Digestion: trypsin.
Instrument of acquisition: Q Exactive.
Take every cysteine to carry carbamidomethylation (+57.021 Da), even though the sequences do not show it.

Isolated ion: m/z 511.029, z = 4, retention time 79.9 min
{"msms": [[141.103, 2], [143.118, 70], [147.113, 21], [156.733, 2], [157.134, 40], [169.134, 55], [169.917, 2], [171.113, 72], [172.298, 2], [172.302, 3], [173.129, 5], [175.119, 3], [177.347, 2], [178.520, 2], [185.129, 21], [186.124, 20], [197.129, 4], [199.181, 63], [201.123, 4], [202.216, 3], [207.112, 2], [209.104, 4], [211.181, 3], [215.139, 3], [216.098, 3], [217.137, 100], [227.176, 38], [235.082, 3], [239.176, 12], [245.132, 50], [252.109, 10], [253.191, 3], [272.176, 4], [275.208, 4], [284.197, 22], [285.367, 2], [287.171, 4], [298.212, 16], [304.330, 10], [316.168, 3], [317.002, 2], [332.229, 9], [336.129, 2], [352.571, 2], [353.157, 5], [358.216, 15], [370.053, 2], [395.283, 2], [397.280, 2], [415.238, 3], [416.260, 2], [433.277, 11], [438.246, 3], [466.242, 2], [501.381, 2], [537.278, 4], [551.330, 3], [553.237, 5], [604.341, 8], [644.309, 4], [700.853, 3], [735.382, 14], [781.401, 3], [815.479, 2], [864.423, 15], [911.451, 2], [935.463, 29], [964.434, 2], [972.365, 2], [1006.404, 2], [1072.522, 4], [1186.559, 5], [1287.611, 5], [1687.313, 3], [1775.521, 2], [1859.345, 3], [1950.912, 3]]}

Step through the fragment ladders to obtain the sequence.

At charge 4+, a precursor m/z of 511.029 gives a neutral mass of 2040.087 Da.

From a start of water plus a proton (19.018), the y ions read from the C-terminal end:
y1 147.113: +128.095 = K
y2 275.208: +128.095 = K
y3 332.229: +57.021 = G
y4 433.277: +101.048 = T
y6 604.341: +171.064 = possibly G + N
y7 735.382: +131.041 = M
y8 864.423: +129.041 = E
y9 935.463: +71.040 = A
y10 1072.522: +137.059 = H
y11 1186.559: +114.037 = N
y12 1287.611: +101.052 = T
How far from the last y ion to MH+? 753.48 = a stretch of undetermined residues

b series, reading in from the N-terminus, initial value a proton (1.007):
b2 171.113: +170.106 = possibly A + V, or G + L/I
b3 284.197: +113.084 = L/I
b4 397.280: +113.083 = L/I

Between the cleavages of b 397.280 and y 1287.611, by the precursor mass: 357.21 = a stretch of undetermined residues

From these steps alone: <gap 170.106>LL<gap 357.21>TNHAEM<gap 171.064>TGKK. Read L as L or I.

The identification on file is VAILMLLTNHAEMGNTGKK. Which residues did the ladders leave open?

VA weighs 170.106, for the gap of 170.106.
MLL weighs 357.209, for the gap of 357.21.
GN weighs 171.064, for the gap of 171.064.
Total: 2040.086 Da calculated, 2040.087 Da from the precursor.

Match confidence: secure
Ions assigned: 147.11 = y1, 275.21 = y2, 332.23 = y3, 433.28 = y4, 604.34 = y6, 735.38 = y7, 864.42 = y8, 935.46 = y9, 1072.52 = y10, 1186.56 = y11, 1287.61 = y12, 644.31 = y12^2, 700.85 = y13^2, 171.11 = b2, 284.20 = b3, 397.28 = b4, 143.12 = a2, 287.17 = TGK internal, 298.21 = AIL internal, 353.16 = TNH internal, 358.22 = ILM internal, 466.24 = LTNH internal